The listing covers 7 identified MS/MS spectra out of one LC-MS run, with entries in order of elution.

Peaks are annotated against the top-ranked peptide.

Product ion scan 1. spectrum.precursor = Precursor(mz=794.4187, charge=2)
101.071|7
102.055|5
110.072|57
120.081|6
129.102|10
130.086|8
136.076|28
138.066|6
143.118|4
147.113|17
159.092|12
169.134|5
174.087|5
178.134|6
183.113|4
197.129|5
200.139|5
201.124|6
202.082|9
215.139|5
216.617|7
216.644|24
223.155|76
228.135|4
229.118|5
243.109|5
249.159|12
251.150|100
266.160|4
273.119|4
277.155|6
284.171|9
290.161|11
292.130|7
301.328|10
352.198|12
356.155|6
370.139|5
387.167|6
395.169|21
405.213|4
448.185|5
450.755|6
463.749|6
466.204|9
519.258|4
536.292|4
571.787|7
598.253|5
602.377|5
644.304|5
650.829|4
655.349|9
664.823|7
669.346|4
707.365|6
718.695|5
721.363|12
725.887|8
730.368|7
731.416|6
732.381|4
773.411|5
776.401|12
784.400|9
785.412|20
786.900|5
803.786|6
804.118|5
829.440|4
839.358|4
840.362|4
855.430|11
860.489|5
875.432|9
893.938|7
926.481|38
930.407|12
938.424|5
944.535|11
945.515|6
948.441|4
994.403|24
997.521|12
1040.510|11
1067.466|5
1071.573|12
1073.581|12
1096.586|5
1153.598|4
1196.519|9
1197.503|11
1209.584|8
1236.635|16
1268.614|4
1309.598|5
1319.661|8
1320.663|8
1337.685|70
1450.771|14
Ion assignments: 147.113 = y(1) +K | 602.377 = y(4) +RWL | 731.416 = y(5) +E | 944.535 = y(7) +NV | 1073.581 = y(8) +E | 1236.635 = y(9) +Y | 1337.685 = y(10) +T | 669.346 = y(10)++ | 1450.771 = y(11) +L | 725.887 = y(11)++ | 251.150 = b(2) +HL | 352.198 = b(3) +T | 644.304 = b(5) +YE | 571.787 = b(9)++ | 664.823 = b(10)++ +W | 721.363 = b(11)++ +L | 129.102 = y(1)-H2O | 130.086 = y(1)-NH3 | 1320.663 = y(10)-NH3 | 223.155 = a(2) | 785.412 = parent-H2O++ | 197.129 = int LT-H2O | 201.124 = int VE-CO | 215.139 = int LT | 229.118 = int VE | 102.055 = E immonium | 110.072 = H immonium | 136.076 = Y immonium | 159.092 = W immonium
Putative peptide: HLTYENVERWLK
Probability: 0.99
Other possibilities: -

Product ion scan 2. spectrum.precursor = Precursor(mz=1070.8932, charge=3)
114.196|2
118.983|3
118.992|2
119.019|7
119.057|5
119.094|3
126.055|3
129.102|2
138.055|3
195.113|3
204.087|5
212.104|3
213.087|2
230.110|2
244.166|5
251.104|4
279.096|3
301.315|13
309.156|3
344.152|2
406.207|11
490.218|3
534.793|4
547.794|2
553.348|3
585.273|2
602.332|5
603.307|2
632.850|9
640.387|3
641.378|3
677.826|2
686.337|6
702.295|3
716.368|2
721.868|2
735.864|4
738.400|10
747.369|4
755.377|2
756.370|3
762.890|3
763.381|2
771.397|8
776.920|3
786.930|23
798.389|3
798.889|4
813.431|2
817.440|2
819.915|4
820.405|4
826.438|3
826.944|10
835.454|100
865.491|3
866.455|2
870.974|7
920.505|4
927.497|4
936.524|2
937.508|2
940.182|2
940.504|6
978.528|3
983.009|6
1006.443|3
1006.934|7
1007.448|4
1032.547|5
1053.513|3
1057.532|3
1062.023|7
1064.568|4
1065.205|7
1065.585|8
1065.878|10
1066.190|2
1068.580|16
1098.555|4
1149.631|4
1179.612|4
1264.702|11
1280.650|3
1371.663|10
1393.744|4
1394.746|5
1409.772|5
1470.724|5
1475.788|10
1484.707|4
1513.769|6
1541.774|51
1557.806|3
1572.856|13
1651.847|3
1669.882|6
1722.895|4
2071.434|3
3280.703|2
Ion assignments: 244.166 = y(2) +PK | 1068.580 = y(10) | 534.793 = y(10)++ | 1264.702 = y(12) +PV | 632.850 = y(12)++ | 1475.788 = y(14) +PN | 738.400 = y(14)++ | 1572.856 = y(15) +P | 786.930 = y(15)++ | 1669.882 = y(16) +P | 835.454 = y(16)++ | 870.974 = y(17)++ +A | 920.505 = y(18)++ +V | 1409.772 = y(27)++ | 940.182 = y(27)+++ | 1032.547 = y(29)+++ +YN | 279.096 = b(2) +DY | 716.368 = b(6) | 1371.663 = b(12) | 686.337 = b(12)++ | 1470.724 = b(13) +V | 735.864 = b(13)++ | 1541.774 = b(14) +A | 771.397 = b(14)++ | 819.915 = b(15)++ +P | 129.102 = y(1)-H2O | 826.438 = y(8)-NH3 | 1149.631 = y(11)-H2O | 826.944 = y(16)-NH3++ | 585.273 = b(5)-H2O | 677.826 = b(12)-NH3++ | 251.104 = a(2) | 1513.769 = a(14) | 1065.205 = parent-NH3+++ | 195.113 = int PP | 212.104 = int NP | 309.156 = int PPN | 406.207 = int PPPN | 602.332 = int PPPNPV
Putative peptide: DYNPLLARQGQDVAPPPNPVPQRTSPTGPK
Probability: 0.90
Other possibilities: -

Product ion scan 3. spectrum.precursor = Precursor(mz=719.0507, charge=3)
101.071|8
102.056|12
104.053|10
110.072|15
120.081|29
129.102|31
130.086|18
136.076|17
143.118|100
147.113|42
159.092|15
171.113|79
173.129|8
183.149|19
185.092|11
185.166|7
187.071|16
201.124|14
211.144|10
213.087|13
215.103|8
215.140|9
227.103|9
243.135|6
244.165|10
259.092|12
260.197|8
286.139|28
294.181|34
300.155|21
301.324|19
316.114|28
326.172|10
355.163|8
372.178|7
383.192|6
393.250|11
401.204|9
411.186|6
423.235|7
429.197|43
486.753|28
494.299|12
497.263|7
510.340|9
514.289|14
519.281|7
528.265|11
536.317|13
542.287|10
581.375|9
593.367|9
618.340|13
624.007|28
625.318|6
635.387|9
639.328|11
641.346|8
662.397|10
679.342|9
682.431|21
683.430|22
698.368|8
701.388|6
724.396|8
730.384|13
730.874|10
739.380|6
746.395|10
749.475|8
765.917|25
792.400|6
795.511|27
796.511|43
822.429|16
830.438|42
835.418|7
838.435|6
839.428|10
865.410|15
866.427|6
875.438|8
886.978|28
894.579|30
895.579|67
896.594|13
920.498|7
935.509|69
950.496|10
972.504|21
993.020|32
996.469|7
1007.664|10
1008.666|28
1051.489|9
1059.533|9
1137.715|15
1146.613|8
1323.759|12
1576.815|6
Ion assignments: 147.113 = y(1) +K | 294.181 = y(2) +F | 393.250 = y(3) +V | 494.299 = y(4) +T | 593.367 = y(5) +V | 822.429 = y(7) +ND | 950.496 = y(8) +Q | 1146.613 = y(10) +PV | 701.388 = y(12)++ +RV | 765.917 = y(13)++ +E | 830.438 = y(14)++ +E | 886.978 = y(15)++ +L | 935.509 = y(16)++ +P | 624.007 = y(16)+++ | 993.020 = y(17)++ +D | 171.113 = b(2) +AV | 286.139 = b(3) +D | 383.192 = b(4) +P | 625.318 = b(6) +LE | 129.102 = y(1)-H2O | 130.086 = y(1)-NH3 | 143.118 = a(2) | 326.172 = int DPL | 372.178 = int LEE | 724.396 = int PLEERV | 101.071 = Q immonium | 102.056 = E immonium | 120.081 = F immonium
Putative peptide: AVDPLEERVPVQNDVTVFK
Probability: 0.99
Other possibilities: -
Further peaks fit a co-eluting peptide: IGEEIVITAHILK (2+), giving 260.197 = y(2) | 300.155 = b(3) | 429.197 = b(4) | 510.340 = y(4) | 581.375 = y(5) | 641.346 = b(6) | 795.511 = y(7) | 894.579 = y(8) | 1007.664 = y(9)

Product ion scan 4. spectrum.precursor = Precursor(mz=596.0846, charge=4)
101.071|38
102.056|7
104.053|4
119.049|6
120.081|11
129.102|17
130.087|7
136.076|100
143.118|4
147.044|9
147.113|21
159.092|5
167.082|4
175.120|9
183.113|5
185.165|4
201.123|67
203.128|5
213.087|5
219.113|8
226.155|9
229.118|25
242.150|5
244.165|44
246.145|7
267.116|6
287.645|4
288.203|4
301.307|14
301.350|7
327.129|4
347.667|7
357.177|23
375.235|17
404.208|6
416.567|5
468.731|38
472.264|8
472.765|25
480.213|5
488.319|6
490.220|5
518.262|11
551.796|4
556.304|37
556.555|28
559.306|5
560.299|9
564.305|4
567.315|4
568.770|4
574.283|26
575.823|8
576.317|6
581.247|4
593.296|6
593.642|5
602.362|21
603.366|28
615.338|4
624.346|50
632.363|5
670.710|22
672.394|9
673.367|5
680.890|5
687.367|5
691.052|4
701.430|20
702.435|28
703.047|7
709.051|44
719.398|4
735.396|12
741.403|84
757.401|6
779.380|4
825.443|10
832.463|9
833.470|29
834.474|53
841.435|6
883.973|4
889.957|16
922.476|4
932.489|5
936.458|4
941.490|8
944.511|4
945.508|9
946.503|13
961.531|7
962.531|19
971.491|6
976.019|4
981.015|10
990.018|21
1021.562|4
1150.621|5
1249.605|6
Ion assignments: 147.113 = y(1) +K | 1150.621 = y(10) | 575.823 = y(10)++ | 624.346 = y(11)++ +P | 416.567 = y(11)+++ | 680.890 = y(12)++ +L | 559.306 = b(5) | 672.394 = b(6) +L | 922.476 = b(8) +YS | 1021.562 = b(9) +V | 129.102 = y(1)-H2O | 130.087 = y(1)-NH3 | 567.315 = y(10)-NH3++ | 615.338 = y(11)-H2O++ | 962.531 = b(18)-H2O++ | 102.056 = E immonium | 136.076 = Y immonium
Putative peptide: KTDTLLYSVLPPSVANELRHK
Probability: 0.90
Other possibilities: -
Further peaks fit a co-eluting peptide: DLQMVNISLR (2+), giving 175.120 = y(1) | 229.118 = b(2) | 288.203 = y(2) | 357.177 = b(3) | 375.235 = y(3) | 488.319 = y(4) | 602.362 = y(5) | 701.430 = y(6)

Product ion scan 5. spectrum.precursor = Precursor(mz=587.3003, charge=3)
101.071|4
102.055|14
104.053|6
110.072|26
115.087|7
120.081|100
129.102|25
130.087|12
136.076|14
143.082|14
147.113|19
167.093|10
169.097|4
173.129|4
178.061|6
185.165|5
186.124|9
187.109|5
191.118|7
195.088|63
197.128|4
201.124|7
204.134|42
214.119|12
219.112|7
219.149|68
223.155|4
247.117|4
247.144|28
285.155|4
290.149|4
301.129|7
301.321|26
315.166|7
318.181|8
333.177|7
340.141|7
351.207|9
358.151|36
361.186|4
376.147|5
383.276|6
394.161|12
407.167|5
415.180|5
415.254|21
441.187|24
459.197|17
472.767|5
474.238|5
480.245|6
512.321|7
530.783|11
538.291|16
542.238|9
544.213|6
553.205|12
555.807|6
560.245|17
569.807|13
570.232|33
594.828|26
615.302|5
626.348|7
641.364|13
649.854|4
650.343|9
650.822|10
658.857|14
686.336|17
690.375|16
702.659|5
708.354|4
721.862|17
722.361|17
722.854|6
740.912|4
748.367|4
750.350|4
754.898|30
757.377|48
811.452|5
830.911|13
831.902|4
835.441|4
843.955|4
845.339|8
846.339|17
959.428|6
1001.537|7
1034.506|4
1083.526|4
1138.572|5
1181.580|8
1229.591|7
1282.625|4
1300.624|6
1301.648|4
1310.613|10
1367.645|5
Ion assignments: 147.113 = y(1) +K | 204.134 = y(2) +G | 333.177 = y(3) +E | 167.093 = y(3)++ | 480.245 = y(4) +F | 1229.591 = y(10) | 615.302 = y(10)++ | 1300.624 = y(11) +A | 650.822 = y(11)++ | 686.336 = y(12)++ +A | 721.862 = y(13)++ +A | 757.377 = y(14)++ +A | 830.911 = y(15)++ +F | 247.144 = b(2) +VF | 318.181 = b(3) +A | 129.102 = y(1)-H2O | 130.087 = y(1)-NH3 | 186.124 = y(2)-H2O | 187.109 = y(2)-NH3 | 315.166 = y(3)-H2O | 1282.625 = y(11)-H2O | 748.367 = y(14)-H2O++ | 219.149 = a(2) | 214.119 = int AAA | 285.155 = int AAAA | 290.149 = int FAA | 361.186 = int FAAA | 102.055 = E immonium | 120.081 = F immonium | 722.361 = y(13)++ M+1
Putative peptide: VFAAAAFERICTFEGK
Probability: 0.99
Other possibilities: -

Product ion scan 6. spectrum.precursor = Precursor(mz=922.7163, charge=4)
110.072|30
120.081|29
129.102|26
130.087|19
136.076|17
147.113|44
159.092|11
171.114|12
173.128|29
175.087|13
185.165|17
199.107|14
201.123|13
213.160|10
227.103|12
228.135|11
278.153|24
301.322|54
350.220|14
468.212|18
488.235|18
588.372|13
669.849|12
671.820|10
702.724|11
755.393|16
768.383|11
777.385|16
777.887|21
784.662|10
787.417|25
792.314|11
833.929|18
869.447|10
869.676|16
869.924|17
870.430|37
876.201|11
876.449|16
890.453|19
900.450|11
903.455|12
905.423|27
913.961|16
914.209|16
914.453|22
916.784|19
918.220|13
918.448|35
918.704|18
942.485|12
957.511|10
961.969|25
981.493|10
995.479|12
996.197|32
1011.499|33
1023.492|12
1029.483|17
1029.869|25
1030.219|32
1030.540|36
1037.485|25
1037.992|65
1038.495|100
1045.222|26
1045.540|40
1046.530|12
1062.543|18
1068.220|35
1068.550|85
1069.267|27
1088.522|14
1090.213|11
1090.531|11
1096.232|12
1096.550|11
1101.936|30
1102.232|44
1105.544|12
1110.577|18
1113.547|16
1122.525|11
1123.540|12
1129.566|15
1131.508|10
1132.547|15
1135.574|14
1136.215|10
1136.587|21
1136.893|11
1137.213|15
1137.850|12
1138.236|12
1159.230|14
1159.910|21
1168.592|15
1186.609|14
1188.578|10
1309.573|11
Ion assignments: 147.113 = y(1) +K | 488.235 = y(4) +PED | 792.314 = y(7) +CSN | 905.423 = y(16)++ | 961.969 = y(17)++ +I | 1011.499 = y(18)++ +V | 1113.547 = y(30)+++ | 1159.230 = y(31)+++ +H | 869.676 = y(31)++++ | 213.160 = b(2) +LV | 350.220 = b(3) +H | 669.849 = b(12)++ | 777.385 = b(14)++ +SQ | 833.929 = b(15)++ +L | 129.102 = y(1)-H2O | 130.087 = y(1)-NH3 | 768.383 = b(14)-H2O++ | 185.165 = a(2) | 918.220 = parent-H2O++++ | 918.448 = parent-NH3++++ | 110.072 = H immonium | 120.081 = F immonium | 136.076 = Y immonium | 777.887 = b(14)++ M+1 | 869.924 = y(31)++++ M+1 | 918.704 = parent-NH3++++ M+1
Putative peptide: LVHAERLGEAFDSQLVIGVRESYVNLCSNPEDK
Probability: 0.90
Other possibilities: -

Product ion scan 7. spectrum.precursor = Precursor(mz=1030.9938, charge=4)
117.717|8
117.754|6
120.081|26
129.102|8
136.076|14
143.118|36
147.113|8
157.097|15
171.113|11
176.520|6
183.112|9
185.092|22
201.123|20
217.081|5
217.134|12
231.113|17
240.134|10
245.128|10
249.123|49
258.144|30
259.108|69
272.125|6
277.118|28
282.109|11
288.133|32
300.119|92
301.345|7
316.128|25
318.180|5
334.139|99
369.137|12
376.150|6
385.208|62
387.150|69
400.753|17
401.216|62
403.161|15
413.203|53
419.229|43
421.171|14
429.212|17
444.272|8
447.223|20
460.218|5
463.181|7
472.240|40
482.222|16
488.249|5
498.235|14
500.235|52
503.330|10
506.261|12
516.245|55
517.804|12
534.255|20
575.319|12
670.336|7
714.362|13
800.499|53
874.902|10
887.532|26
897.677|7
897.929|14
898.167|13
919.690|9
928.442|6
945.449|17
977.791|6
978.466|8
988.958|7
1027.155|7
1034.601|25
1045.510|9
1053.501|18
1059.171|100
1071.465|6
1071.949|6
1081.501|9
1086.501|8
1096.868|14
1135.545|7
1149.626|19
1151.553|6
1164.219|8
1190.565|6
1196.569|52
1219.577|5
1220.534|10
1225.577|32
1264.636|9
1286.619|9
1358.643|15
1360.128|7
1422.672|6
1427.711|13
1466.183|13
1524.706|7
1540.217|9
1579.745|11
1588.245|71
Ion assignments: 147.113 = y(1) +K | 503.330 = y(4) +TRV | 800.499 = y(7) +PSI | 400.753 = y(7)++ | 887.532 = y(8) +S | 444.272 = y(8)++ | 1034.601 = y(9) +F | 517.804 = y(9)++ | 1149.626 = y(10) +D | 575.319 = y(10)++ | 1427.711 = y(12) +YD | 714.362 = y(12)++ | 945.449 = y(16)++ | 988.958 = y(17)++ +S | 1045.510 = y(18)++ +L | 1151.553 = y(20)++ +PD | 1358.643 = y(25)++ | 1422.672 = y(26)++ +Q | 1466.183 = y(27)++ +S | 977.791 = y(27)+++ | 1588.245 = y(29)++ +PF | 1059.171 = y(29)+++ | 1096.868 = y(30)+++ +I | 1164.219 = y(32)+++ +SD | 1196.569 = y(33)+++ +P | 1225.577 = y(34)+++ +S | 277.118 = b(2) +EF | 334.139 = b(3) +G | 447.223 = b(4) +I | 534.255 = b(5) +S | 1190.565 = b(11) | 129.102 = y(1)-H2O | 1579.745 = y(29)-NH3++ | 259.108 = b(2)-H2O | 316.128 = b(3)-H2O | 429.212 = b(4)-H2O | 516.245 = b(5)-H2O | 928.442 = b(9)-H2O | 249.123 = a(2) | 419.229 = a(4) | 506.261 = a(5) | 143.118 = int GI-CO | 157.097 = int SP-CO | 171.113 = int GI | 183.112 = int IS-H2O | 185.092 = int SP | 201.123 = int IS | 217.134 = int PF-CO | 240.134 = int GIS-H2O | 245.128 = int PF | 258.144 = int GIS | 272.125 = int SPS | 282.109 = int PSD-H2O | 300.119 = int PSD | 318.180 = int FGI | 385.208 = int ISPS | 387.150 = int SPSD | 413.203 = int PSDI | 460.218 = int PFSQ | 463.181 = int PSYD | 120.081 = F immonium | 136.076 = Y immonium
Putative peptide: EFGISPSDIPFSQGGGSRPDLSPSYDYDDFSPSITRVK
Probability: 0.99
Other possibilities: -

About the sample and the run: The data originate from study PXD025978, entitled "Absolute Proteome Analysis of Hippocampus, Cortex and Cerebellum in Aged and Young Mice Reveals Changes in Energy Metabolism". Derived from Mus musculus. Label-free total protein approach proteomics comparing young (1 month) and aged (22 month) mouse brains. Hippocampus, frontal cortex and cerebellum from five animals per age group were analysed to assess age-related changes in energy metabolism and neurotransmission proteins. Sample details: strain: C57BL/10J; extract: SDS lysate, MED FASP LysC and trypsin digest. Protease: trypsin. The spectra come from Q Exactive HF, and fragmentation was by HCD.